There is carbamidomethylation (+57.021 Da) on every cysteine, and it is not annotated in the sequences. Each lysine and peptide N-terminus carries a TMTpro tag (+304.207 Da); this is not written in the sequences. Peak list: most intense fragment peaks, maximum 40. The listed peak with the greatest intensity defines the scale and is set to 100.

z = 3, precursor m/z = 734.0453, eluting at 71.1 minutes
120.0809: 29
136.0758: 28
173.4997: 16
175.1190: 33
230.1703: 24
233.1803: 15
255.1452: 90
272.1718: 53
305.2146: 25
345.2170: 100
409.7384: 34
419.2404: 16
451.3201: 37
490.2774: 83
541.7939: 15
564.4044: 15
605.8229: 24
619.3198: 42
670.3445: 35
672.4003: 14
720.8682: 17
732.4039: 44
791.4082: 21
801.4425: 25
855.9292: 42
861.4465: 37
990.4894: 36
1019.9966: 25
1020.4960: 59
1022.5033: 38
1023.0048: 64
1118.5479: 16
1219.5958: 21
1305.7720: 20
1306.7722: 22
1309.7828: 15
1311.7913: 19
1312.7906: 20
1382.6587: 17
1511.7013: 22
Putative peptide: RLDEYTQEEIEAFPR, 0.99
Mods: only the fixed ones
Calculated monoisotopic mass: 2199.1133 Da
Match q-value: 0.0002
Source protein: Large ribosomal subunit protein uL13m (Mrpl13, F7FDQ1)
Position in protein: 154-168
Species: Rattus norvegicus
Ions assigned:
120.0809  F immonium
136.0758  Y immonium
175.1190  y1
255.1452  y2-NH3
272.1718  y2
305.2146  tag ion
345.2170  b3++
409.7384  b4++
419.2404  y3
490.2774  y4
541.7939  b6++
605.8229  b7++
619.3198  y5
670.3445  b8++
672.4003  b3-NH3
732.4039  y6
791.4082  b10++
801.4425  b4-NH3
855.9292  b11++
861.4465  y7
990.4894  y8
1118.5479  y9
1219.5958  y10
1382.6587  y11
1511.7013  y12

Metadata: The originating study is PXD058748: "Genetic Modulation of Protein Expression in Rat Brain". Sample origin: Rattus norvegicus. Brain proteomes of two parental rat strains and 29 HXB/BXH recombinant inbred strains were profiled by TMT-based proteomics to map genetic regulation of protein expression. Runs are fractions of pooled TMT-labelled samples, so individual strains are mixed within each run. Sample conditions: material: whole brain. Protease: trypsin. Instrument: Orbitrap Fusion; fragmentation: HCD.